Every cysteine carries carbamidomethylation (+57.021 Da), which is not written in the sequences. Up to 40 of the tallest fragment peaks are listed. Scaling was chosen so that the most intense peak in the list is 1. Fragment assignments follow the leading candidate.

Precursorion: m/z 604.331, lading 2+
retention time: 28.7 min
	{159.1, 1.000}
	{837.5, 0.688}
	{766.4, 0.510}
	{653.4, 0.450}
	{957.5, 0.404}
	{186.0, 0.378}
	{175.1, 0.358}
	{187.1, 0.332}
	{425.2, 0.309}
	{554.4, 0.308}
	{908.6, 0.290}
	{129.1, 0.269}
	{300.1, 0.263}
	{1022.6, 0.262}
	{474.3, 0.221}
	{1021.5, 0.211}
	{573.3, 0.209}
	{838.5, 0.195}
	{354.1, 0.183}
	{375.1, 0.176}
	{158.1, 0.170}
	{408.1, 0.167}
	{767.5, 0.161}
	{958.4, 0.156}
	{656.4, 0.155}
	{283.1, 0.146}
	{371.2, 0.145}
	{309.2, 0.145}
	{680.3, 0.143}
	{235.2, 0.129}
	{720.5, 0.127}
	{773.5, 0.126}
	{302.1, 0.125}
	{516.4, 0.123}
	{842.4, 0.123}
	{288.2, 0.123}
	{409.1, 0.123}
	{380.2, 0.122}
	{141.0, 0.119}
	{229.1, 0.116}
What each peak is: 175.1 is y(1)+ | 288.2 is y(2)+ | 425.2 is y(3)+ | 554.4 is y(4)+ | 653.4 is y(5)+ | 766.4 is y(6)+ | 837.5 is y(7)+ | 908.6 is y(8)+ | 1022.6 is y(9)+ | 186.0 is b(2)+ | 300.1 is b(3)+ | 371.2 is b(4)+ | 283.1 is b(3)-NH3+ | 354.1 is b(4)-NH3+ | 158.1 is a(2)+ or y(1)-NH3+ | 767.5 is y(6)+ iso1 | 838.5 is y(7)+ iso1
Assignment: ANNAALVEHIR (99%)
Mods: none | Formula: C51H86N18O16 | Matched intensity: 51% | Protein match: Transcriptional regulator, TetR family (MSMEI_6307, I7FUY7) | Location: 72-82 | Precursor neutral mass: 1206.647 Da | Order taken from the database: A1-N2

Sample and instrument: This sample is of Mycolicibacterium smegmatis origin. Sample details: material: whole cells; medium: Middlebrook 7H9; time: mid-exponential phase (OD600 0.8); genotype: nagA deletion mutant. The peptides come from proteins digested with trypsin. Acquired on Orbitrap Fusion. Fragment tolerance: 0.5 m/z.